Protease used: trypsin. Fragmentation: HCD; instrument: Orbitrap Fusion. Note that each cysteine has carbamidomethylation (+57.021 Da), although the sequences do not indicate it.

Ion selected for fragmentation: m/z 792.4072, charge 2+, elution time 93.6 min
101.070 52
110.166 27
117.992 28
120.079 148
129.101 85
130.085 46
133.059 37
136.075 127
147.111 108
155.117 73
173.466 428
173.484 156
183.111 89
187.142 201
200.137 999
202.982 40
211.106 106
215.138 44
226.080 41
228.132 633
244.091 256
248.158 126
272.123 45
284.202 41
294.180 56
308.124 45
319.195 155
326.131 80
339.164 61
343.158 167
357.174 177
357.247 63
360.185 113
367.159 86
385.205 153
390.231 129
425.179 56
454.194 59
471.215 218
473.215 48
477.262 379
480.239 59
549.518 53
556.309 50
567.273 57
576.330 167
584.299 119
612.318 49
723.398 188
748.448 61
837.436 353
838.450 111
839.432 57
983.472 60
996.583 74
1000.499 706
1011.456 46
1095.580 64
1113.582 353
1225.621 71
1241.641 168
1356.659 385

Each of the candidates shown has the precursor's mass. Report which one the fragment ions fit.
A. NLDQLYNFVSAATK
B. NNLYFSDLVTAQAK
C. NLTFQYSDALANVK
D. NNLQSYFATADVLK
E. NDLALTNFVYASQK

It is A, NLDQLYNFVSAATK.

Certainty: high, 99%
Fragment annotation: imm Q 101.070; imm F 120.079; y1-H2O 129.101; y1-NH3 130.085; imm Y 136.075; y1 147.111; a2 200.137; b2-NH3 211.106; b2 228.132; internal DQ 244.091; y2 248.158; y3 319.195; b3-NH3 326.131; b3 343.158; internal LDQ 357.174; y4 390.231; internal YNF 425.179; b4 471.215; y5 477.262; b5-NH3 567.273; y6 576.330; b5 584.299; y11-H2O++ 612.318; y7 723.398; y8 837.436; y9-NH3 983.472; y9 1000.499; y10-H2O 1095.580; y10 1113.582; y11 1241.641; y12 1356.659